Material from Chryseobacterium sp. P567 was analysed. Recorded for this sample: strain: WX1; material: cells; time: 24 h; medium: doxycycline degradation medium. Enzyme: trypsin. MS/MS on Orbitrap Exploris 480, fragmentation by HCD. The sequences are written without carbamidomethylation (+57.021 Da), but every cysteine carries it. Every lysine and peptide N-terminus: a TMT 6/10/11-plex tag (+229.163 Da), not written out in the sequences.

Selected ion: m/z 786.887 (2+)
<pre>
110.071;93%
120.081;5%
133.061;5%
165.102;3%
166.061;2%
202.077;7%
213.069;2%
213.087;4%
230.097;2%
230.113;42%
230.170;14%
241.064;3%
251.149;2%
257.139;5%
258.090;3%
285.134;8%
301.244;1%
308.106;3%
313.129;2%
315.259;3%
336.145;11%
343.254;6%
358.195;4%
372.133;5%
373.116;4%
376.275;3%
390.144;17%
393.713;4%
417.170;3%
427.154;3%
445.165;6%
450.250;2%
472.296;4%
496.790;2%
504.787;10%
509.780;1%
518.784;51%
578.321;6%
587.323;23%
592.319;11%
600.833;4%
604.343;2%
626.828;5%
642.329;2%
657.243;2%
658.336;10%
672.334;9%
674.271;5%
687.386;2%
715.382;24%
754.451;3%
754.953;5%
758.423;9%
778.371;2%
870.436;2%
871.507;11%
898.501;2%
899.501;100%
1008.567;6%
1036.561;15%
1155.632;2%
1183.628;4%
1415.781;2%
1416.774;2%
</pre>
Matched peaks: 133.061 = y1 +N, 230.113 = y2 +P, 390.144 = y3 +C, 674.271 = y5 +HF, 343.254 = b1 +I, 472.296 = b2 +E, 587.323 = b3 +D, 715.382 = b4 +Q, 899.501 = b6 +AI, 1036.561 = b7 +H, 518.784 = b7 2+, 1183.628 = b8 +F, 592.319 = b8 2+, 672.334 = b9 2+ +C, 213.087 = y2-NH3, 372.133 = y3-H2O, 373.116 = y3-NH3, 657.243 = y5-NH3, 509.780 = b7-H2O 2+, 315.259 = a1, 687.386 = a4, 871.507 = a6, 1008.567 = a7, 1155.632 = a8, 778.371 = parent-NH3 2+, 230.097 = internal CP-CO, 251.149 = internal IH, 257.139 = internal HF-CO, 258.090 = internal CP, 285.134 = internal HF, 308.106 = internal FC, 445.165 = internal HFC, 110.071 = imm(H), 120.081 = imm(F), 230.170 = cleaved tag
Ranking:
1. IEDQAIHFCPN (99%)
Formula: C66[13C]4H106N17[15N]O21S
Monoisotopic mass: 1571.7605 Da
Matched intensity: 81%
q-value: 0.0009
Cleavage: one end was not made by the enzyme
Order taken from the database: A5-I6